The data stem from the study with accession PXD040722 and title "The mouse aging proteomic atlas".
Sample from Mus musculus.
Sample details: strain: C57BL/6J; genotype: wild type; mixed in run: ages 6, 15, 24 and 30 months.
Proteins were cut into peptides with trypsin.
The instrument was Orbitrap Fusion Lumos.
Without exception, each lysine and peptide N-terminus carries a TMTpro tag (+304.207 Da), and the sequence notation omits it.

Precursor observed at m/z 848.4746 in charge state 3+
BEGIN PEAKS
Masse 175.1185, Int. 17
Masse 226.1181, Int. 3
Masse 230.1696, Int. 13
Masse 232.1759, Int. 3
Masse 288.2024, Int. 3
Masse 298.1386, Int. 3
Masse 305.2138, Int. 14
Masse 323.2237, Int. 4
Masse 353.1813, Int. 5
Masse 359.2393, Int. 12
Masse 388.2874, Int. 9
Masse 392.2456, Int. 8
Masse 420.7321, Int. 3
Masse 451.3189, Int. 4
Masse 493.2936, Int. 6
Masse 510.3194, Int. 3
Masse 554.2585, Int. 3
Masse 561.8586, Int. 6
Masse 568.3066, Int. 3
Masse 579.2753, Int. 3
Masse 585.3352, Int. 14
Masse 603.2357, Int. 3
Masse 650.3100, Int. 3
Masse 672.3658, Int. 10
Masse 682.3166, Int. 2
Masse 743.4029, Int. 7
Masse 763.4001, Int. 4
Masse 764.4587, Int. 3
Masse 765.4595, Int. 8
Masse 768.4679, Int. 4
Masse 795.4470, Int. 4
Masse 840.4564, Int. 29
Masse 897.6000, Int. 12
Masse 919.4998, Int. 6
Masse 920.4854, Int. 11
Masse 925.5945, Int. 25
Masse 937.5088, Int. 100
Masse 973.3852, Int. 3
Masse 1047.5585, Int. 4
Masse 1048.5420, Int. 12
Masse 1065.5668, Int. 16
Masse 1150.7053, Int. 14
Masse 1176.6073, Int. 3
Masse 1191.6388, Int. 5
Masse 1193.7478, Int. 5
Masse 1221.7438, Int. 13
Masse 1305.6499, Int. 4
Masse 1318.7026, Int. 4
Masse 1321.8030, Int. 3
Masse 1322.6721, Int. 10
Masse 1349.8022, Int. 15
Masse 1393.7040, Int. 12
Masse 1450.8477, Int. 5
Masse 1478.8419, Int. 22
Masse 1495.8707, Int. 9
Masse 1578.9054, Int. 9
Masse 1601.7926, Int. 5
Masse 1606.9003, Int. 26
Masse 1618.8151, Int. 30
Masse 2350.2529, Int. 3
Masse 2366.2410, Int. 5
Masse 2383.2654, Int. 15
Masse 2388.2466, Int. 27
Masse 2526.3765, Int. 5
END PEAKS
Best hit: STKPQAQEQPPASPEALR
Assignment confidence: firm, 99%
PTMs: only the fixed ones | Calculated mass: 2542.4000 Da | Mass error: +0.8 ppm | Cleavages seen: 15 of 17 | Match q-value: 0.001 | Protein: Proline dehydrogenase 1, mitochondrial (Prodh, Q9WU79) | Location: 20-37 | Order not fixed by the main ion series: P4-Q5, P14-E15
Peaks accounted for: {"175.1185": "y1+", "226.1181": "internal PQ", "288.2024": "y2+", "298.1386": "internal PEA", "305.2138": "tag ion", "353.1813": "internal PPAS", "359.2393": "y3+", "392.2456": "b1+", "420.7321": "y8++", "493.2936": "b2+", "554.2585": "internal PQAQE", "568.3066": "y5-NH3+", "579.2753": "internal PPASPE", "585.3352": "y5+", "672.3658": "y6+", "682.3166": "internal PQAQEQ", "743.4029": "y7+", "795.4470": "b9-NH3++", "840.4564": "y8+", "897.6000": "a3+", "919.4998": "y9-H2O+", "920.4854": "y9-NH3+", "925.5945": "b3+", "937.5088": "y9+", "1047.5585": "y10-H2O+", "1048.5420": "y10-NH3+", "1065.5668": "y10+", "1150.7053": "b5+", "1176.6073": "y11-H2O+", "1193.7478": "a6+", "1221.7438": "b6+", "1305.6499": "y12-NH3+", "1321.8030": "a7+", "1322.6721": "y12+", "1349.8022": "b7+", "1393.7040": "y13+", "1450.8477": "a8+", "1478.8419": "b8+", "1578.9054": "a9+", "1601.7926": "y15-NH3+", "1606.9003": "b9+", "1618.8151": "y15+"}